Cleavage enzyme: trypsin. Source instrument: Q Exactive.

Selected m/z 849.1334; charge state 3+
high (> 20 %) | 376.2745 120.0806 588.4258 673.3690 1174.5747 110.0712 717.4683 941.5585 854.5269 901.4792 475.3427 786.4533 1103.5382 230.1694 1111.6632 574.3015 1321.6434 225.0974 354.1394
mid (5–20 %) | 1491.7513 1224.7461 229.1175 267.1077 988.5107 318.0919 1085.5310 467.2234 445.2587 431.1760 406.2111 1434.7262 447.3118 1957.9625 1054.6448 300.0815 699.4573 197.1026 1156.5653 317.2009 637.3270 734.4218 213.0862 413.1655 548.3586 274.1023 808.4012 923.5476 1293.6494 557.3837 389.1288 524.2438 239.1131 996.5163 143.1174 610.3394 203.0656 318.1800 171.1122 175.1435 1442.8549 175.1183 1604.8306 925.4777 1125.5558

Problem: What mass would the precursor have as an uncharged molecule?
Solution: First m/z − 1.00728, then × 3: 2544.378 Da.

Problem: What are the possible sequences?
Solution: (+229.16)-SQEVLDSDAFLGISHELVK(+229.16), secure, 99%

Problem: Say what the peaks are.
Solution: 110.0712 (immonium H); 120.0806 (immonium F); 143.1174 (LG-CO internal); 171.1122 (LG internal); 197.1026 (SH-CO internal); 203.0656 (DS internal); 225.0974 (SH internal); 229.1175 (EV internal); 230.1694 (cleaved tag); 239.1131 (HE-CO internal); 267.1077 (HE internal); 274.1023 (SDA internal); 300.0815 (DSD-H2O internal); 317.2009 (b1+); 318.0919 (DSD internal); 318.1800 (FLG internal); 354.1394 (SHE internal); 376.2745 (y1+); 389.1288 (DSDA internal); 431.1760 (LDSD internal); 445.2587 (b2+); 467.2234 (ISHE internal); 475.3427 (y2+); 574.3015 (b3+); 588.4258 (y3+); 673.3690 (b4+); 699.4573 (y4-H2O+); 717.4683 (y4+); 786.4533 (b5+); 854.5269 (y5+); 901.4792 (b6+); 923.5476 (y6-H2O+); 941.5585 (y6+); 988.5107 (b7+); 1054.6448 (y7+); 1085.5310 (b8-H2O+); 1103.5382 (b8+); 1111.6632 (y8+); 1156.5653 (b9-H2O+); 1174.5747 (b9+); 1224.7461 (y9+); 1293.6494 (a10+); 1321.6434 (b10+); 1434.7262 (b11+); 1442.8549 (y11+); 1491.7513 (b12+); 1604.8306 (b13+); 1957.9625 (b16+)

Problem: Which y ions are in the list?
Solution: y1, y2, y3, y4, y5, y6, y7, y8, y9 and y11.

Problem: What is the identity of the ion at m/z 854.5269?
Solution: The peak at m/z 854.5269 is the ion y5+, which here means the last 5 residues (HELVK), charge 1+.